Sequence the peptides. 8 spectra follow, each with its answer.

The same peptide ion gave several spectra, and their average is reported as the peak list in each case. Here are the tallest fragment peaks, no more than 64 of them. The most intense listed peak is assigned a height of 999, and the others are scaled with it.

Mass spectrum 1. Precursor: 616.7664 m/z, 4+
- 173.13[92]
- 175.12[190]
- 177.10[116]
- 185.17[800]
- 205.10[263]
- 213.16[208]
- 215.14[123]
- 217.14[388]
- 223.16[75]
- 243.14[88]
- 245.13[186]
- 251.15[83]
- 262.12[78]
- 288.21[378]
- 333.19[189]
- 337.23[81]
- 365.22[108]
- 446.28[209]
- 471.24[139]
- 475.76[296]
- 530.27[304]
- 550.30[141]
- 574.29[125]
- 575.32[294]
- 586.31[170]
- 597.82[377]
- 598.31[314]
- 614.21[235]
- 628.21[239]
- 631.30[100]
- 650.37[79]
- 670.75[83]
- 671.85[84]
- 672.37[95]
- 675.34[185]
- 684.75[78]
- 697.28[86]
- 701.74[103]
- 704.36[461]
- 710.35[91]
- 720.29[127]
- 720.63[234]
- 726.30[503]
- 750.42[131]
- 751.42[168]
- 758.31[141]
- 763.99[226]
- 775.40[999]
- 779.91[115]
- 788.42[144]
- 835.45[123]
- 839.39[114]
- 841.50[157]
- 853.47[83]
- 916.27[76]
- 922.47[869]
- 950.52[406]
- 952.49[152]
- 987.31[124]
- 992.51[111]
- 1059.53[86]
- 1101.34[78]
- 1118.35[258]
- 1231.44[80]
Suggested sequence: VLSCGNGGSHC[+57.0215]DAM[+15.9949]HFAEELTGR
Reliability: very likely, 90%
Other contenders: nothing close
Peak assignments: y7 at 775.40, y8 at 922.47, a2 at 185.17, y6 at 704.36, y9 2+ at 530.27, y5 at 575.32, b22 3+ at 763.99, y4 at 446.28, b2 at 213.16, y1 at 175.12, y3 at 333.19, y9 at 1059.53

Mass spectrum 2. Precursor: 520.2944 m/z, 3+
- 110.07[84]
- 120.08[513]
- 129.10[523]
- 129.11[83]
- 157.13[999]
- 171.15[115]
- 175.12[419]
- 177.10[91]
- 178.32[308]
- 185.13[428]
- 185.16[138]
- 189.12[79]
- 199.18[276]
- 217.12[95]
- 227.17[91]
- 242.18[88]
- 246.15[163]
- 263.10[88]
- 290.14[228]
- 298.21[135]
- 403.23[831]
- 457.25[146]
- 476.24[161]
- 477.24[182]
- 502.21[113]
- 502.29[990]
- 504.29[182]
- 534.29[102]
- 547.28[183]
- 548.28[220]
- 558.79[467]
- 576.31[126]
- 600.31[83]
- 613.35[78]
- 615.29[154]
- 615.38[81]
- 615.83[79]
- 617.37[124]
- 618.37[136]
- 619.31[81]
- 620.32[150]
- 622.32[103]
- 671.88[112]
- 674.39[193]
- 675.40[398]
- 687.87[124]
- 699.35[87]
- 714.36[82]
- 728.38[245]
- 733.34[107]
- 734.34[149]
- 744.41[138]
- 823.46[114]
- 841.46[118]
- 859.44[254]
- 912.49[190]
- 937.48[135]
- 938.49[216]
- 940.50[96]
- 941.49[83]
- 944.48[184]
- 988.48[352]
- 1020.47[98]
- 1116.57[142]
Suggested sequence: ALLL[+31.9898]KEDEIVIDR
Reliability: near certain, 99%
Other contenders: nothing close
Peak assignments: a2 at 157.13, y4 at 502.29, y3 at 403.23, y9 2+ at 558.79, b2 at 185.13, y1 at 175.12, y8 at 988.48, internal LL-CO at 199.18, y7 at 859.44, y2 at 290.14, b8 at 944.48, y9 at 1116.57, y6 at 744.41, b3 at 298.21, y11 2+ at 687.87, internal KEDE at 502.21, y10-H2O 2+ at 622.32, internal LL at 227.17, Imm-R at 129.11

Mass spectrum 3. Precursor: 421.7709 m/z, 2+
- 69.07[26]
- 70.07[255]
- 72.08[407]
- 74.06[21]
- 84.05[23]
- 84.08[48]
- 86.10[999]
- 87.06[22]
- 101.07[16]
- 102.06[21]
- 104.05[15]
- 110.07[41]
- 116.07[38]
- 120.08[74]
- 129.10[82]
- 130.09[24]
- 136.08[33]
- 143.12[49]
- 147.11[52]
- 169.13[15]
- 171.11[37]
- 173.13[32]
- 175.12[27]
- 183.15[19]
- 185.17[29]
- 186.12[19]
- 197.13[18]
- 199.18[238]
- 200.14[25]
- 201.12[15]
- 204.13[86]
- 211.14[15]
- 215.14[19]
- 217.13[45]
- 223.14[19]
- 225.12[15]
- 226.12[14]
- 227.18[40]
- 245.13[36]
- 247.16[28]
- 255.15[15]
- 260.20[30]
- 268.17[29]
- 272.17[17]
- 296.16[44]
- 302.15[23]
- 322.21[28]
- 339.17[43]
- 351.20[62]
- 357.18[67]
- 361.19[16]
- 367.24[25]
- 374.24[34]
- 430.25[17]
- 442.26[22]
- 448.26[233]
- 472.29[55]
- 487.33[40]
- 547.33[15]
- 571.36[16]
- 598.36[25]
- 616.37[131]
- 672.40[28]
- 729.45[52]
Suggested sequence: IIELNIK
Reliability: very likely, 95%
Other contenders: nothing close
Peak assignments: Imm-L/I at 86.10, a2 at 199.18, y5 at 616.37, y1-H2O at 129.10, internal ELN at 357.18, y6 at 729.45, y1 at 147.11, Imm-K-NH3 at 84.08, internal ELN-H2O at 339.17, b2 at 227.18, y4 at 487.33, y3 at 374.24, y2 at 260.20, y5-H2O at 598.36, y1-NH3 at 130.09, Imm-E-H2O at 84.05, Imm-N at 87.06, Imm-E at 102.06

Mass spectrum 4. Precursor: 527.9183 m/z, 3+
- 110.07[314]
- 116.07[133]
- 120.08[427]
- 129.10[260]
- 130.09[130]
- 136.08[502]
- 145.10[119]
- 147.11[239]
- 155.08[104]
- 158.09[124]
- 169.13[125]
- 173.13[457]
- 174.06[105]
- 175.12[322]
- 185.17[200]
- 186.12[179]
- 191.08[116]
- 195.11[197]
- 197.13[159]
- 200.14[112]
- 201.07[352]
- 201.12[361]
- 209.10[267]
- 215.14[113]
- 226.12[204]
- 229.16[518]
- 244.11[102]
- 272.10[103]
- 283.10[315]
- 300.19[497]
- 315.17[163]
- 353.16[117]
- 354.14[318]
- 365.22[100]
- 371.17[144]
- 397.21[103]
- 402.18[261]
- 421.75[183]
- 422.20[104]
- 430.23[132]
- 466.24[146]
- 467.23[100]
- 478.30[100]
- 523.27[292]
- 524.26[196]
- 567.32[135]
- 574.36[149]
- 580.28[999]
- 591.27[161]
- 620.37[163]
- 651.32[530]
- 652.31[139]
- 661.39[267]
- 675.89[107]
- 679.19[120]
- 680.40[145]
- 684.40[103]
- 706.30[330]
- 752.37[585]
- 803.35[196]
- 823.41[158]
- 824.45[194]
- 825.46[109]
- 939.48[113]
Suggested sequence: QGNALGW[+31.9898]ATAGGSGFR
Reliability: near certain, 99%
Other contenders: nothing close
Peak assignments: y6 at 580.28, y8 at 752.37, y7 at 651.32, Imm-F at 120.08, y1 at 175.12, b4-NH3 at 354.14, b3-NH3 at 283.10, y5 at 523.27, y9 at 823.41, y4 at 466.24, b4 at 371.17, a2 at 158.09, b4-H2O at 353.16, b5-NH3 at 467.23

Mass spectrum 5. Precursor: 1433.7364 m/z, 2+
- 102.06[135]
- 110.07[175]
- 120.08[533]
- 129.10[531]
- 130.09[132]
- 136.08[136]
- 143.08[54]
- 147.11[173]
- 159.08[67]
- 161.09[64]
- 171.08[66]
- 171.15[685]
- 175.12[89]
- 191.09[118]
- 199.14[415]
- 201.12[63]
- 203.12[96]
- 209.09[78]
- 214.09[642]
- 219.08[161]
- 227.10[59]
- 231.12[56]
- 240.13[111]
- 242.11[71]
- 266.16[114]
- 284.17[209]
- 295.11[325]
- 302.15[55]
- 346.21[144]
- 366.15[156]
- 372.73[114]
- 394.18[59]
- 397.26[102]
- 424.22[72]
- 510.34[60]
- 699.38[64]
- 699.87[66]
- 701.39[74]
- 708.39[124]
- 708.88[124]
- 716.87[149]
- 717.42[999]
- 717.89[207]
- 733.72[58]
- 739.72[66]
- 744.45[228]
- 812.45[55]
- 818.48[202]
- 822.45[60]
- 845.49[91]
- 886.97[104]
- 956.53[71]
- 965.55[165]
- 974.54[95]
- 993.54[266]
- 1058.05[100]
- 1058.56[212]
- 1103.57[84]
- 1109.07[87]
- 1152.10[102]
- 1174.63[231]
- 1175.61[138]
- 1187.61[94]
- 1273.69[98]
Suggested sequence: VVFM[+15.9949]ASTEGGVEIEKVAEETPHLIHK
Reliability: near certain, 99%
Other contenders: nothing close
Peak assignments: a2 at 171.15, Imm-F at 120.08, y1-H2O at 129.10, b2 at 199.14, internal FM[+15.9949] at 295.11, y18 2+ at 993.54, y10 at 1174.63, y6 at 744.45, y19 2+ isotope at 1058.56, y2 at 284.17, Imm-H at 110.07, y1 at 147.11, internal M[+15.9949]A at 219.08, internal FM[+15.9949]A at 366.15, b3 at 346.21, Imm-E at 102.06, y1-NH3 at 130.09, internal M[+15.9949]A-CO at 191.09, y2-H2O at 266.16, y15 2+ at 886.97, y3 at 397.26, y21 2+ at 1152.10, y19 2+ at 1058.05, y11 at 1273.69, y8 at 974.54, y22 2+ at 1187.61, y7 at 845.49, y9 at 1103.57, y8-H2O at 956.53, internal AS at 159.08, y14 2+ at 822.45, y4 at 510.34, internal VFM[+15.9949] at 394.18

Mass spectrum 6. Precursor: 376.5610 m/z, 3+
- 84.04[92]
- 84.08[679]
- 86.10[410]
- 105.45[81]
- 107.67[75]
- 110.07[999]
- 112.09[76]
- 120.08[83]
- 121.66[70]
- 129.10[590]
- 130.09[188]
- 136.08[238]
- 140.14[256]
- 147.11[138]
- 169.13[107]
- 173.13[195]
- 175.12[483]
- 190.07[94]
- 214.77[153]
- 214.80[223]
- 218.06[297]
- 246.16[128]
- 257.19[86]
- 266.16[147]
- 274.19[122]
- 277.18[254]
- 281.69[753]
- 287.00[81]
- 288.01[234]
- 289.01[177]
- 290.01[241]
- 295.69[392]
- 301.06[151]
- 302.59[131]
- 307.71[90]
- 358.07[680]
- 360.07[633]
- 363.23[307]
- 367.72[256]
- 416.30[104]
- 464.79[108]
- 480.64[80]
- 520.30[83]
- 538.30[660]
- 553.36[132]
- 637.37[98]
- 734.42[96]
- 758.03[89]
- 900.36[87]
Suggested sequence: HKKPVYTVR
Reliability: near certain, 99%
Other contenders: nothing close
Peak assignments: Imm-H at 110.07, Imm-K-NH3 at 84.08, y4 at 538.30, y1 at 175.12, b5 2+ at 295.69, Imm-Y at 136.08, b2 at 266.16, b4 2+ at 246.16, y2 at 274.19, y5 at 637.37, y6 at 734.42, Imm-R-NH3 at 112.09

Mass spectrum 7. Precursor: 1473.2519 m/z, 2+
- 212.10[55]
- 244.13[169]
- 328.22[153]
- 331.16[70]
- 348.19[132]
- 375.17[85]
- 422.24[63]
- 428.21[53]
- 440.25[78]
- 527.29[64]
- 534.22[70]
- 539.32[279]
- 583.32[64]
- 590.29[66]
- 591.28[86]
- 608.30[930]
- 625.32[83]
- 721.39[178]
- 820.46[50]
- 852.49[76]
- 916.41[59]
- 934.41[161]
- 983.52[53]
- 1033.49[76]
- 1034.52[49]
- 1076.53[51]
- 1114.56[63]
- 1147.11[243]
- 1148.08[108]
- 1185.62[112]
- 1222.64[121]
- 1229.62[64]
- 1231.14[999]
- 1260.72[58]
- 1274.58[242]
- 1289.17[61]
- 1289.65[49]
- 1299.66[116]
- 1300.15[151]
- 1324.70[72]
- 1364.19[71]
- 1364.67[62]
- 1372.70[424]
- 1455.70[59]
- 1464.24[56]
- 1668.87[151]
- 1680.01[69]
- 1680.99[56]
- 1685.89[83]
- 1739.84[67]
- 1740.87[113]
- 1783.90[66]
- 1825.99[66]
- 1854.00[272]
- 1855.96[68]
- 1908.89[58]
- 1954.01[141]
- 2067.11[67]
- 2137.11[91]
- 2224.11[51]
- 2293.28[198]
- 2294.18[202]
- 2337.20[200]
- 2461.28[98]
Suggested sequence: SIPADPAPELGLDTSR[+0.9840]PIMYVLPYNSK
Reliability: very likely, 90%
Other contenders: nothing close
Peak assignments: y5 at 608.30, y20 at 2294.18, y6 at 721.39, b24 2+ isotope at 1300.15, y3 at 348.19, y22-H2O 2+ at 1222.64, b24 2+ at 1299.66, y5-NH3 at 591.28, internal PYN at 375.17, internal PELGLD at 625.32, y11 at 1324.70, y25-H2O 2+ at 1364.19, y3-NH3 at 331.16, y5-H2O at 590.29, y9 at 1114.56, y25-NH3 2+ at 1364.67, precursor-H2O 2+ at 1464.24, y8 at 983.52, y7 at 820.46

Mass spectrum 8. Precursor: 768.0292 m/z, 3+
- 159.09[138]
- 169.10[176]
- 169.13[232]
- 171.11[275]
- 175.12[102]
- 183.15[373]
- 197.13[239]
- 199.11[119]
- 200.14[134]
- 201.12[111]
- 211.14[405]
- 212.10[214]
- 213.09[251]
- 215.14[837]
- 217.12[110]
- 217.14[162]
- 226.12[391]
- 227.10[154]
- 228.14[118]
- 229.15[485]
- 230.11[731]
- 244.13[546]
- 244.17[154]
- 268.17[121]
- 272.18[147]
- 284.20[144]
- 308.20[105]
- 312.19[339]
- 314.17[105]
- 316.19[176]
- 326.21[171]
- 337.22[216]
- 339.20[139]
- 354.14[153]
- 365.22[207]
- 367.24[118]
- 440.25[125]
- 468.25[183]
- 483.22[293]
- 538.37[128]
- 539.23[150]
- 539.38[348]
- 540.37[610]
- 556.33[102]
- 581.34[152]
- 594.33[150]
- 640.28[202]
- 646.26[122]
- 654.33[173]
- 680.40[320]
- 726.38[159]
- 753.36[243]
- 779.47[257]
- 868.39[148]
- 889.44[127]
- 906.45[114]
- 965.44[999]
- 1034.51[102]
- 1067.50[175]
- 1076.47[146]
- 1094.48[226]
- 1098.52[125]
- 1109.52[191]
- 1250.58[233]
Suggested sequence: VALAGAQDYYGVEPDLTC[+119.0041]LGK
Reliability: near certain, 99%
Other contenders: nothing close
Peak assignments: y8 at 965.44, y8 2+ at 483.22, b2 at 171.11, y6 at 753.36, y11 at 1250.58, y9 at 1094.48, b4-H2O at 337.22, y5 at 640.28, b11 at 1109.52, b8 at 726.38, b7-NH3 at 594.33, y4 at 539.23, y7 at 868.39, y9-H2O at 1076.47, b3 at 284.20, b9 at 889.44, b10-H2O at 1034.51

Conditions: This one is from Escherichia coli. Method used for fragmentation: HCD.